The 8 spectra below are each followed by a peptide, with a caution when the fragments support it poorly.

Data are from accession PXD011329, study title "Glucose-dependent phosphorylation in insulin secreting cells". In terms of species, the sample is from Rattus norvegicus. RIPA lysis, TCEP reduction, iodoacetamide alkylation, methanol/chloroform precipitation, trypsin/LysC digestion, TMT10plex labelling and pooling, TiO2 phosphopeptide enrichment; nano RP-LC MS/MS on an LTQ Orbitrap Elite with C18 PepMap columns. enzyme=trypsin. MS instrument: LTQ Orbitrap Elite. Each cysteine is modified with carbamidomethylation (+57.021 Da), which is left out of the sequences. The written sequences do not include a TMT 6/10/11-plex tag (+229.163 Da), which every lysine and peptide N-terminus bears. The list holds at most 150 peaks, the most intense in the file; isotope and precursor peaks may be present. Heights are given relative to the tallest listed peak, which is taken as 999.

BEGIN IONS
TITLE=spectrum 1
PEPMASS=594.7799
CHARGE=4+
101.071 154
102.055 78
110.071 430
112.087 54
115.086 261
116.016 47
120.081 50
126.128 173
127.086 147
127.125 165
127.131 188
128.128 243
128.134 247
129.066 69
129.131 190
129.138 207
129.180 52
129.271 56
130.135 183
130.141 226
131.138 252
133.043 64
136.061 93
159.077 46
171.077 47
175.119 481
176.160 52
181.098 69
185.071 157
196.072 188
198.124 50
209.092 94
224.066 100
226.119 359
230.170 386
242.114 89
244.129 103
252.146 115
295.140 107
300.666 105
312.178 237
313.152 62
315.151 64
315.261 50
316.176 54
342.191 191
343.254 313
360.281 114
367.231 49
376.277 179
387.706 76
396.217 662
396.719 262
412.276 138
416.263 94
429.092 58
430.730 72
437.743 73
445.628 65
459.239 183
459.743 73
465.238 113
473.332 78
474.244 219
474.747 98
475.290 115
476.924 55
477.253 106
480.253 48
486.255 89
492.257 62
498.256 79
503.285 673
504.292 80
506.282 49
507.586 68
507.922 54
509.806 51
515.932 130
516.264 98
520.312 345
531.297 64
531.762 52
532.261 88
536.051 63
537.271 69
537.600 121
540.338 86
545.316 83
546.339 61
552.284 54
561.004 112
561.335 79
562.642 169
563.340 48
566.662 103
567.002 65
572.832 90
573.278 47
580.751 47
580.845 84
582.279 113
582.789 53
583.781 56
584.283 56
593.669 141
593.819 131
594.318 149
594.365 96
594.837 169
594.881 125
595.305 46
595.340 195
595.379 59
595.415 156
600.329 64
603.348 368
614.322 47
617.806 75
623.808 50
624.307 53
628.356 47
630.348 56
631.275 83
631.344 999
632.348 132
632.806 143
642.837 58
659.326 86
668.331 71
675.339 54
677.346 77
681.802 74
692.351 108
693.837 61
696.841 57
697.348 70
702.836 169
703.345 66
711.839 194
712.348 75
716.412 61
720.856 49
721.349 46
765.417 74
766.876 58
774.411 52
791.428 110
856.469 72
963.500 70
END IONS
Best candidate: LCQPQSATTDSS(ph)PPREHR
Certainty: high, 90%
Could also be: LCQPQSATTDS(ph)SPPREHR (very low, 5%)
The site of the modification is ambiguous.
Chemical formula: C91[13C]4H156N30[15N]O36PS
Share of listed intensity explained: 51%
Source protein: Elongation factor for RNA polymerase II (Ell, D4A753)
Position in protein: 289-306
Labelled peaks (top candidate):
101.071 → immonium Q
102.055 → immonium E
110.071 → immonium H
112.087 → immonium R-NH3
126.128 → reporter ion
127.125 → reporter ion
127.131 → reporter ion
128.128 → reporter ion
128.134 → reporter ion
129.131 → reporter ion
129.138 → reporter ion
130.135 → reporter ion
130.141 → reporter ion
131.138 → reporter ion
133.043 → immonium C(cam)
159.077 → internal SA
175.119 → y1
198.124 → internal QP-CO
226.119 → internal QP
230.170 → whole tag
295.140 → internal PQS-H2O
312.178 → y2
313.152 → internal PQS
315.261 → a1
343.254 → b1
387.706 → y6-NH3++
396.217 → y6++
396.719 → y6++ isotope
430.730 → y7-H3PO4++
474.244 → y8-H3PO4++
474.747 → y8-H3PO4++ isotope
475.290 → a2
480.253 → internal PPRE
503.285 → b2
504.292 → b2 isotope
531.762 → y9-H3PO4++
580.751 → y9++
582.279 → y10-H3PO4++
603.348 → a3
614.322 → b3-NH3
631.275 → y10++
631.344 → b3
632.348 → b3 isotope
632.806 → y11-H3PO4++
677.346 → y5-NH3
711.839 → y13-H3PO4++
791.428 → y6

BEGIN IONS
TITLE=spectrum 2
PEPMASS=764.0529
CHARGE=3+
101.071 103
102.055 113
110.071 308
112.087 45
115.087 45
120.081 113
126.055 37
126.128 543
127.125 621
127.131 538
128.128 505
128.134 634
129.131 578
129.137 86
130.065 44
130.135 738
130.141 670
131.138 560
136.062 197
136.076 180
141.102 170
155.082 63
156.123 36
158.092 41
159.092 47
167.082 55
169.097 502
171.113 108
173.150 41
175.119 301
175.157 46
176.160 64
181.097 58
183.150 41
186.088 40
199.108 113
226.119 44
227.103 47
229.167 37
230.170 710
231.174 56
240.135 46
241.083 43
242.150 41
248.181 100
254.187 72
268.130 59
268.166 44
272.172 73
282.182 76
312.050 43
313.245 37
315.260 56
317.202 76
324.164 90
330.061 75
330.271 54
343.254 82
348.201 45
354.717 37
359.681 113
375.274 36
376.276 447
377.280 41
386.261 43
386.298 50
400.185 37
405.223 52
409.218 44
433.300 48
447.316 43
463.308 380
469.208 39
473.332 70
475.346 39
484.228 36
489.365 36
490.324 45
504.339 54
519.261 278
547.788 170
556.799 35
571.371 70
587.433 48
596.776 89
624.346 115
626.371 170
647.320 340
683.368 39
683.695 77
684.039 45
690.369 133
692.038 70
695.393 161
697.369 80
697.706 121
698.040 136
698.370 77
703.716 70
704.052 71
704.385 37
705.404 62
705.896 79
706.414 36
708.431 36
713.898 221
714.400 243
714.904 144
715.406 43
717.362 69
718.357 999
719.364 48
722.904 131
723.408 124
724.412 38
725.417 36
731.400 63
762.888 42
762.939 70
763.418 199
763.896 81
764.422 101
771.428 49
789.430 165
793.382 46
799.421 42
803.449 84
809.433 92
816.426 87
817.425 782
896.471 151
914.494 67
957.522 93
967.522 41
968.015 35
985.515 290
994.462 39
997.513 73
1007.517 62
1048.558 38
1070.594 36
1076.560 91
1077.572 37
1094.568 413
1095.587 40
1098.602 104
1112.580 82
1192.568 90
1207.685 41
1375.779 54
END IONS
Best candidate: SSDQAVPAIPTSNS(ph)YSK
Certainty: very high, 98%
Chemical formula: C90[13C]8H159N22[15N]2O36P
Share of listed intensity explained: 64%
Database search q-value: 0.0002
Source protein: Serine/threonine-protein kinase MARK2 (Mark2, O08679)
Position in protein: 408-424
Labelled peaks:
101.071 → immonium Q
126.128 → reporter ion
127.125 → reporter ion
127.131 → reporter ion
128.128 → reporter ion
128.134 → reporter ion
129.131 → reporter ion
129.137 → reporter ion
130.135 → reporter ion
130.141 → reporter ion
131.138 → reporter ion
136.076 → immonium Y
141.102 → internal PA-CO
169.097 → internal PA
171.113 → internal AV
181.097 → internal PT-H2O
199.108 → internal PT
230.170 → whole tag
231.174 → whole tag isotope
268.166 → internal AVP
282.182 → internal PAI
317.202 → b1
348.201 → y4-H3PO4++
376.276 → y1
377.280 → y1 isotope
400.185 → internal PTSN
405.223 → y5-H3PO4++
463.308 → y2
519.261 → b3
547.788 → y8-H3PO4++
596.776 → y8++
626.371 → y3
647.320 → b4
695.393 → y4-H3PO4
718.357 → b5
719.364 → b5 isotope
789.430 → a6
799.421 → b6-H2O
809.433 → y5-H3PO4
817.425 → b6
896.471 → b7-H2O
957.522 → a8
985.515 → b8
997.513 → y7-H3PO4
1094.568 → y8-H3PO4
1098.602 → b9

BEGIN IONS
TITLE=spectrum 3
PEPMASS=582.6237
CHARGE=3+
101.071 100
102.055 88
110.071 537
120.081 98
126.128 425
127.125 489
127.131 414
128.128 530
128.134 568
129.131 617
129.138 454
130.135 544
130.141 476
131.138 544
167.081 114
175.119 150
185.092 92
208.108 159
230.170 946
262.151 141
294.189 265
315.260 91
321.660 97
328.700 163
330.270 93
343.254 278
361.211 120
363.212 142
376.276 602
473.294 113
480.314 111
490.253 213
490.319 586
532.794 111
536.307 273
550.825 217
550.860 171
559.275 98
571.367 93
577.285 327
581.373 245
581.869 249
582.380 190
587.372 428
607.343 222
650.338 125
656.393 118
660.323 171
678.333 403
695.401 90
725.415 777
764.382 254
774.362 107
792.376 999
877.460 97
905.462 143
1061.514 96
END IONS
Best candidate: MESTNLSS(ph)PNK
Certainty: high, 95%
Chemical formula: C64[13C]8H123N16[15N]2O27PS
Share of listed intensity explained: 72%
Source protein: Crystallin beta-gamma domain containing 3 (Crybg3, M0RDY6)
Position in protein: 441-451
Labelled peaks:
102.055 → immonium E
126.128 → reporter ion
127.125 → reporter ion
127.131 → reporter ion
128.128 → reporter ion
128.134 → reporter ion
129.131 → reporter ion
129.138 → reporter ion
130.135 → reporter ion
130.141 → reporter ion
131.138 → reporter ion
230.170 → whole tag
294.189 → y3++
328.700 → y4-H3PO4++
361.211 → b1
376.276 → y1
473.294 → y2-NH3
490.253 → b2
490.319 → y2
536.307 → y8-H3PO4++
559.275 → b3-H2O
577.285 → b3
587.372 → y3
650.338 → a4
656.393 → y4-H3PO4
660.323 → b4-H2O
678.333 → b4
764.382 → a5
774.362 → b5-H2O
792.376 → b5
877.460 → a6
905.462 → b6
1061.514 → b8-H3PO4

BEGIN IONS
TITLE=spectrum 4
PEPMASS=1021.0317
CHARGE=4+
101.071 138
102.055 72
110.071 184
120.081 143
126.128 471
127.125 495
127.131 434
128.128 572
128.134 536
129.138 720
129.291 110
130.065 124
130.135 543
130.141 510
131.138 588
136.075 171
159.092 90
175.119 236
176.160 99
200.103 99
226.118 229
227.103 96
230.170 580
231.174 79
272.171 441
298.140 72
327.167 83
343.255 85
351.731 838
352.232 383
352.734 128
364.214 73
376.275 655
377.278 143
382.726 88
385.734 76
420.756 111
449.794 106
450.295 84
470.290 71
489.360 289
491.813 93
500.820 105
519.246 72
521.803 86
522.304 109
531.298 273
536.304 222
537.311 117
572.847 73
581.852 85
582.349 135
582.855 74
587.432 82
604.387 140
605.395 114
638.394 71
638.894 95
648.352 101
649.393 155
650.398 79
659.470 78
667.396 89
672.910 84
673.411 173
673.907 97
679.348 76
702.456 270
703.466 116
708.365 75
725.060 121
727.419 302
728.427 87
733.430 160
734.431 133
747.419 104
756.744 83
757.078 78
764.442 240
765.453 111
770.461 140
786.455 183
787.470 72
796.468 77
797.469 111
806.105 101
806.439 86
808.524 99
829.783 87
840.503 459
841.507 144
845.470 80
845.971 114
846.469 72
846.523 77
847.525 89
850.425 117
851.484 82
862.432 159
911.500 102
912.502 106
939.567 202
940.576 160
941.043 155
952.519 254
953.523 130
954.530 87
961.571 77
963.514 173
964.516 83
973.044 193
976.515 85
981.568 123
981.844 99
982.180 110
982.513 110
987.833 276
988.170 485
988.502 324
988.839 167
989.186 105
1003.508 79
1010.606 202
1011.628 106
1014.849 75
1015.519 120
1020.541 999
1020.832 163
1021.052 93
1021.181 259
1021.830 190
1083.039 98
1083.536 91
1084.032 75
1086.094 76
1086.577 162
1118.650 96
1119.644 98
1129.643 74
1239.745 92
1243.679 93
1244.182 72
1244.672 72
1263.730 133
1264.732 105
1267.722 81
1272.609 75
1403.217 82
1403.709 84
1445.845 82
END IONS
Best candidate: EATPVLVAQTQSSGPQTSTTPQVLS(ph)PTITSPPNALPR
Certainty: very low, 35%
Could also be: EATPVLVAQTQSSGPQTSTT(ph)PQVLSPTITSPPNALPR (very low, 15%); EATPVLVAQTQSS(ph)GPQTSTTPQVLSPTITSPPNALPR (very low, 10%); EATPVLVAQTQS(ph)SGPQTSTTPQVLSPTITSPPNALPR (very low, 10%)
The site of the modification is ambiguous.
Labelled peaks (top candidate):
101.071 → immonium Q
102.055 → immonium E
126.128 → reporter ion
127.125 → reporter ion
127.131 → reporter ion
128.128 → reporter ion
128.134 → reporter ion
129.138 → reporter ion
130.135 → reporter ion
130.141 → reporter ion
131.138 → reporter ion
175.119 → y1
230.170 → whole tag
231.174 → whole tag isotope
272.171 → y2
327.167 → internal PQT
382.726 → y7++
531.298 → b3
667.396 → y6
727.419 → b5
728.427 → b5 isotope
747.419 → y7-NH3
764.442 → y7
840.503 → b6
841.507 → b6 isotope
851.484 → y8
939.567 → b7
940.576 → b7 isotope
952.519 → y9
953.523 → y9 isotope
954.530 → y9 2nd isotope
976.515 → y18-NH3++
1010.606 → b8

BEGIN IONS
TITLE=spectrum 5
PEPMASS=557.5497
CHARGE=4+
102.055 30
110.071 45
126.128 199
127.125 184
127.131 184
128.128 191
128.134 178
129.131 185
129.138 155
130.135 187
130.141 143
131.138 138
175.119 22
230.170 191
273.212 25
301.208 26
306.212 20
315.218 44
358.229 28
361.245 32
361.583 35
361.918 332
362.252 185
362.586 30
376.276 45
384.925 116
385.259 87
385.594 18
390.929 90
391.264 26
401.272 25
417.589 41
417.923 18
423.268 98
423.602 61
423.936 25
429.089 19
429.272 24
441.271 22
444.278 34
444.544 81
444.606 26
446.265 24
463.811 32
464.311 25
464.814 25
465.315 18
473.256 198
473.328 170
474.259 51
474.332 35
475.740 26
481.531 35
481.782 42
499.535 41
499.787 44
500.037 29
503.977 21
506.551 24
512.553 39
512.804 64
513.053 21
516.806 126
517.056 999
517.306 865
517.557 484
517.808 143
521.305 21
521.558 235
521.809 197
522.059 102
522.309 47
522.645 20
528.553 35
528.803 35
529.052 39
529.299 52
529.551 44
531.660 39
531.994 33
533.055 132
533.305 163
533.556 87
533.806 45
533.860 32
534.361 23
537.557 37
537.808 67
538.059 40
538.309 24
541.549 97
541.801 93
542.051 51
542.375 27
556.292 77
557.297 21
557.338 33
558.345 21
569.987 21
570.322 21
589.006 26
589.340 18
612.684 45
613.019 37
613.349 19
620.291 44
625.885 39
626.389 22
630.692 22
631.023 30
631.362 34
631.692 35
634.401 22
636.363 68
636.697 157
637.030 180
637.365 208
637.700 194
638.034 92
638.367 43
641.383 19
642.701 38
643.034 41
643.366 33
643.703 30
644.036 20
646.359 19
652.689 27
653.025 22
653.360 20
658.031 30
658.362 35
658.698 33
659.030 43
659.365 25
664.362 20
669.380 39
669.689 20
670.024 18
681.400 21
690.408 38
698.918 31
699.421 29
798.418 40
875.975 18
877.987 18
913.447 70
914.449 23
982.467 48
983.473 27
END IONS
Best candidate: AGDM(ox)LEDS(ph)PKRPK
Certainty: very high, 99%
Chemical formula: C84[13C]12H163N21[15N]3O31PS
Share of listed intensity explained: 38%
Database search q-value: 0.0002
Source protein: Hepatoma-derived growth factor (Hdgf, Q8VHK7)
Position in protein: 158-170
Labelled peaks:
102.055 → immonium E
126.128 → reporter ion
127.125 → reporter ion
127.131 → reporter ion
128.128 → reporter ion
128.134 → reporter ion
129.131 → reporter ion
129.138 → reporter ion
130.135 → reporter ion
130.141 → reporter ion
131.138 → reporter ion
230.170 → whole tag
273.212 → a1
301.208 → b1
315.218 → y3++
358.229 → b2
361.918 → y5+++
362.252 → y5+++ isotope
362.586 → y5+++ 2nd isotope
376.276 → y1
417.589 → y6+++
417.923 → y6+++ isotope
473.256 → b3
473.328 → y2
474.259 → b3 isotope
474.332 → y2 isotope
533.055 → prec-H3PO4++++
533.305 → prec-H3PO4++++ isotope
533.556 → prec-H3PO4++++ 2nd isotope
533.806 → prec-H3PO4++++ 3rd isotope
533.860 → y5-NH3++
534.361 → y5-NH3++ isotope
541.549 → prec-CH4SO++++
541.801 → prec-CH4SO++++ isotope
542.051 → prec-CH4SO++++ 2nd isotope
542.375 → y5++
556.292 → b4-CH4SO
557.297 → b4-CH4SO isotope
620.291 → b4
634.401 → y7-H3PO4++
669.380 → b5-CH4SO
698.918 → y8-H3PO4++
699.421 → y8-H3PO4++ isotope
798.418 → b6-CH4SO
913.447 → b7-CH4SO
914.449 → b7-CH4SO isotope

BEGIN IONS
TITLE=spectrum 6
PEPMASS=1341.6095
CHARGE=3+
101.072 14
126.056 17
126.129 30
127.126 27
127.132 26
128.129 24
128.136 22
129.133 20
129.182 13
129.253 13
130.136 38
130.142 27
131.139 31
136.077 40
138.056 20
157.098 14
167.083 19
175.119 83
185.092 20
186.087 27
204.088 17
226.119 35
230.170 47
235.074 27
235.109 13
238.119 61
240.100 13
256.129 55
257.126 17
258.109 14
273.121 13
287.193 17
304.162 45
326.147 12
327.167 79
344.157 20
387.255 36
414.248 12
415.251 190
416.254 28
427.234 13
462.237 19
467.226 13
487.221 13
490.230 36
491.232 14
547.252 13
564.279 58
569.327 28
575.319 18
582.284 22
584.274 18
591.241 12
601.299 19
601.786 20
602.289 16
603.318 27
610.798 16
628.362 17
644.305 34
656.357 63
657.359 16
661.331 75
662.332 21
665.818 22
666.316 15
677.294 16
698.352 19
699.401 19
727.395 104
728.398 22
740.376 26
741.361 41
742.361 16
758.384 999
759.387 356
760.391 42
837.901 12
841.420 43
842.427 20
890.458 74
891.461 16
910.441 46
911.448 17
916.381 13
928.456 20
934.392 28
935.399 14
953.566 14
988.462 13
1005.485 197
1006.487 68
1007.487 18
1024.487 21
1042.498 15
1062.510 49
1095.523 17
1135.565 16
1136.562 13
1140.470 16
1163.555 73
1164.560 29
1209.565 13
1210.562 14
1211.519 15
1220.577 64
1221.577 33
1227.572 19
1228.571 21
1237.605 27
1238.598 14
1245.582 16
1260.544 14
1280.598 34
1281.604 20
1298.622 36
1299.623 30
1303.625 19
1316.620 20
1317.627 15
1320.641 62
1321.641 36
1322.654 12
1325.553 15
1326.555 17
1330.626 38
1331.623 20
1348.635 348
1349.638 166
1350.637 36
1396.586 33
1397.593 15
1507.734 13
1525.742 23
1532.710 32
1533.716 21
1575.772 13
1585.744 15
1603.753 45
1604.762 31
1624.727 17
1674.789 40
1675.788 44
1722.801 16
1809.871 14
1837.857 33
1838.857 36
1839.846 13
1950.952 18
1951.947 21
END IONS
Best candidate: GQPGSAYDGTGQPSAAYLSM(ox)SQGAVANANST(ph)PPPYER
Certainty: high, 95%
Could also be: GQPGSAYDGTGQPSAAYLSM(ox)SQGAVANANS(ph)TPPPYER (very low, 5%)
The site of the modification is ambiguous.
Chemical formula: C165[13C]4H258N46[15N]O63PS
Share of listed intensity explained: 87%
Labelled peaks (top candidate):
101.072 → immonium Q
126.129 → reporter ion
127.126 → reporter ion
127.132 → reporter ion
128.129 → reporter ion
128.136 → reporter ion
129.133 → reporter ion
130.136 → reporter ion
130.142 → reporter ion
131.139 → reporter ion
136.077 → immonium Y
157.098 → internal PS-CO
167.083 → internal PS-H2O
175.119 → y1
185.092 → internal PS
186.087 → internal GQ
226.119 → internal QP
230.170 → whole tag
235.074 → internal SM(ox)
235.109 → internal AY
238.119 → internal PSA-H2O
256.129 → internal PSA
257.126 → internal QGA
273.121 → internal SQG
287.193 → b1
304.162 → y2
327.167 → internal PSAA
344.157 → internal GTGQ
387.255 → a2
415.251 → b2
416.254 → b2 isotope
467.226 → y3
487.221 → internal PPYE
490.230 → internal PSAAY
491.232 → internal PSAAY isotope
547.252 → y4-NH3
564.279 → y4
569.327 → b4
584.274 → internal PPPYE
591.241 → internal PGSAYD
603.318 → internal PSAAYL
628.362 → a5
644.305 → y5-NH3
656.357 → b5
657.359 → b5 isotope
661.331 → y5
662.332 → y5 isotope
699.401 → a6
727.395 → b6
728.398 → b6 isotope
740.376 → y6-H2O
741.361 → y6-NH3
742.361 → y6-NH3 isotope
758.384 → y6
759.387 → y6 isotope
760.391 → y6 2nd isotope
841.420 → y7-H3PO4
842.427 → y7-H3PO4 isotope
890.458 → b7
891.461 → b7 isotope
928.456 → y8-H3PO4
988.462 → b8-NH3
1005.485 → b8
1006.487 → b8 isotope
1007.487 → b8 2nd isotope
1042.498 → y9-H3PO4
1062.510 → b9
1135.565 → a10
1136.562 → a10 isotope
1140.470 → y9
1163.555 → b10
1164.560 → b10 isotope
1211.519 → y10
1220.577 → b11
1221.577 → b11 isotope
1227.572 → y11-H3PO4
1228.571 → y11-H3PO4 isotope
1298.622 → y12-H3PO4
1299.623 → y12-H3PO4 isotope
1320.641 → a12
1321.641 → a12 isotope
1322.654 → a12 2nd isotope
1325.553 → y11
1326.555 → y11 isotope
1330.626 → b12-H2O
1331.623 → b12-H2O isotope
1348.635 → b12
1349.638 → b12 isotope
1350.637 → b12 2nd isotope
1396.586 → y12
1397.593 → y12 isotope
1525.742 → y15-H3PO4
1532.710 → b14
1533.716 → b14 isotope
1575.772 → a15
1585.744 → b15-H2O
1603.753 → b15
1604.762 → b15 isotope
1674.789 → b16
1675.788 → b16 isotope
1809.871 → a17
1837.857 → b17
1838.857 → b17 isotope
1839.846 → b17 2nd isotope
1950.952 → b18
1951.947 → b18 isotope

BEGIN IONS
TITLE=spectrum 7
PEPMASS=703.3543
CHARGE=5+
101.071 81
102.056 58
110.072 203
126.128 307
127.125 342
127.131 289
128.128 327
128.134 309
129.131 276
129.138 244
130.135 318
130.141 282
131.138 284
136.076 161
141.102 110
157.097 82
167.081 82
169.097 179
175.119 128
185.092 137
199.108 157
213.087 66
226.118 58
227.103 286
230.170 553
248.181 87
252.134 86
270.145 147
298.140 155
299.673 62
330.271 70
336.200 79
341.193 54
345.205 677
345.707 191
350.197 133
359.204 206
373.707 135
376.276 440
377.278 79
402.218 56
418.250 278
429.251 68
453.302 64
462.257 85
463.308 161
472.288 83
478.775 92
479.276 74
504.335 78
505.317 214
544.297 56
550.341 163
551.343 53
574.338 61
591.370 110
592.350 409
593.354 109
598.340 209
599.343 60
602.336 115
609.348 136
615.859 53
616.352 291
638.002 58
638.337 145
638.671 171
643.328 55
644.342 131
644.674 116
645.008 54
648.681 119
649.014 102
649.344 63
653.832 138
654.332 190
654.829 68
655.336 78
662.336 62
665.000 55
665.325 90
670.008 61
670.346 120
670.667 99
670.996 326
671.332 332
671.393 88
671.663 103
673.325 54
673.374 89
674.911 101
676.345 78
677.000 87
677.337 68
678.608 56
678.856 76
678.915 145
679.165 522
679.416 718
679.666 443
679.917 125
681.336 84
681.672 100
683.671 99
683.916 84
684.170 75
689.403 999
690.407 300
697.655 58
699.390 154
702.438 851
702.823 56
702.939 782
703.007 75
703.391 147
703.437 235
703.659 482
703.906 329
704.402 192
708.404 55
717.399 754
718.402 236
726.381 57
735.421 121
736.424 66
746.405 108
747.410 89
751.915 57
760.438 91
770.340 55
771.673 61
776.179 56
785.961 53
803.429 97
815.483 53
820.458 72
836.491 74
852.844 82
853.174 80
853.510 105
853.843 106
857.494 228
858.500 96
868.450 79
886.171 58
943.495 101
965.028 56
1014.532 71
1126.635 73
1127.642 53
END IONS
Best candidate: TSPTTPEAS(ph)TTNSPCTSKPATPAPSEK
Certainty: low, 40%
Could also be: TSPTTPEASTTNS(ph)PCTSKPATPAPSEK (very low, 30%); TSPTTPEAST(ph)TNSPCTSKPATPAPSEK (very low, 15%); TSPTTPEASTT(ph)NSPCTSKPATPAPSEK (very low, 10%)
The site of the modification is ambiguous.
Labelled peaks (top candidate):
102.056 → immonium E
126.128 → reporter ion
127.125 → reporter ion
127.131 → reporter ion
128.128 → reporter ion
128.134 → reporter ion
129.131 → reporter ion
129.138 → reporter ion
130.135 → reporter ion
130.141 → reporter ion
131.138 → reporter ion
230.170 → whole tag
252.134 → internal PAT-H2O
270.145 → internal PAT
298.140 → internal PEA
336.200 → y4-H2O++
345.205 → y4++
345.707 → y4++ isotope
376.276 → y1
377.278 → y1 isotope
418.250 → b2
429.251 → y6++
505.317 → y2
574.338 → y3-H2O
592.350 → y3
593.354 → y3 isotope
598.340 → b4-H2O
599.343 → b4-H2O isotope
616.352 → b4
671.393 → y4-H2O
689.403 → y4
690.407 → y4 isotope
699.390 → b5-H2O
717.399 → b5
718.402 → b5 isotope
760.438 → y5
785.961 → y11++
803.429 → internal PCTSK
836.491 → y12++
857.494 → y6
858.500 → y6 isotope
943.495 → b7
965.028 → y14++
1014.532 → b8
1126.635 → y9
1127.642 → y9 isotope

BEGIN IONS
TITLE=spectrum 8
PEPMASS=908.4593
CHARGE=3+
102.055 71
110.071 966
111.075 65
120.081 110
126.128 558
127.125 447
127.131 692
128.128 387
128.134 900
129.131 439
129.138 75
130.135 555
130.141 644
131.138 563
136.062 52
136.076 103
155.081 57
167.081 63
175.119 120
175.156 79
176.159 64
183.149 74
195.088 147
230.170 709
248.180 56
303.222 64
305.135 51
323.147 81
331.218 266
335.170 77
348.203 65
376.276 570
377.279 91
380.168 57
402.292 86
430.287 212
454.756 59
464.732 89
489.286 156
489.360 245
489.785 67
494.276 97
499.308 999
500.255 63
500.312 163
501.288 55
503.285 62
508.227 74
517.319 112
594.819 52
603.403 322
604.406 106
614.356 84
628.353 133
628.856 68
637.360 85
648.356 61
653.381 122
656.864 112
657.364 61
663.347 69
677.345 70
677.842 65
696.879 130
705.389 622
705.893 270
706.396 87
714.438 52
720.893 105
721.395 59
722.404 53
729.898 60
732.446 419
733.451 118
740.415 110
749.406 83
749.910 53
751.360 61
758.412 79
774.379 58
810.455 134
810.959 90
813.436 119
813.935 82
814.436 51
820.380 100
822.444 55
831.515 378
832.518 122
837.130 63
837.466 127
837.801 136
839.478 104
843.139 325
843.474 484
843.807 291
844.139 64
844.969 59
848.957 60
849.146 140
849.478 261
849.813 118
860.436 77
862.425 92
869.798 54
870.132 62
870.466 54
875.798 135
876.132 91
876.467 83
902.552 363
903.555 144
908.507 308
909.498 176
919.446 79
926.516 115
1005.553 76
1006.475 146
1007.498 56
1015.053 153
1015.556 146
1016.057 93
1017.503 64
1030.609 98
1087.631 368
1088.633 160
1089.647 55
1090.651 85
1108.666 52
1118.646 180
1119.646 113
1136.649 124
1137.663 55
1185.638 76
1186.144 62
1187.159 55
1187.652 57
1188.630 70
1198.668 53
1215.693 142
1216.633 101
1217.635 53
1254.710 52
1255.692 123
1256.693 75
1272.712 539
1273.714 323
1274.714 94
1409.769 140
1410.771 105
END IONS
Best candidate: TVS(ph)PGSVS(ph)PIHGQGQAVENLK
Certainty: very high, 99%
Chemical formula: C106[13C]8H191N29[15N]2O41P2
Share of listed intensity explained: 70%
Labelled peaks:
102.055 → immonium E
110.071 → immonium H
111.075 → immonium H isotope
126.128 → reporter ion
127.125 → reporter ion
127.131 → reporter ion
128.128 → reporter ion
128.134 → reporter ion
129.131 → reporter ion
129.138 → reporter ion
130.135 → reporter ion
130.141 → reporter ion
131.138 → reporter ion
155.081 → internal PG
195.088 → internal HG
230.170 → whole tag
303.222 → a1
323.147 → internal HGQ
331.218 → b1
348.203 → internal PIH
376.276 → y1
377.279 → y1 isotope
380.168 → internal HGQG
402.292 → a2
430.287 → b2
489.360 → y2
499.308 → b3-H3PO4
500.312 → b3-H3PO4 isotope
603.403 → y3
604.406 → y3 isotope
653.381 → b5-H3PO4
677.345 → b11-H3PO4++
677.842 → b11-H3PO4++ isotope
696.879 → y11-NH3++
705.389 → y11++
705.893 → y11++ isotope
706.396 → y11++ 2nd isotope
714.438 → y4-H2O
732.446 → y4
733.451 → y4 isotope
740.415 → b6-H3PO4
751.360 → b5
810.455 → y13++
810.959 → y13++ isotope
820.380 → b6-H2O
831.515 → y5
832.518 → y5 isotope
839.478 → b7-H3PO4
844.969 → y14-H3PO4++
862.425 → b15-H3PO4++
875.798 → prec-H3PO4+++
876.132 → prec-H3PO4+++ isotope
876.467 → prec-H3PO4+++ 2nd isotope
902.552 → y6
903.555 → y6 isotope
919.446 → b7-H2O
1006.475 → b8-H3PO4
1015.053 → y18-H3PO4++
1015.556 → y18-H3PO4++ isotope
1016.057 → y18-H3PO4++ 2nd isotope
1030.609 → y7
1087.631 → y8
1088.633 → y8 isotope
1198.668 → y9-NH3
1215.693 → y9
1254.710 → y10-H2O
1255.692 → y10-NH3
1256.693 → y10-NH3 isotope
1272.712 → y10
1273.714 → y10 isotope
1274.714 → y10 2nd isotope
1409.769 → y11
1410.771 → y11 isotope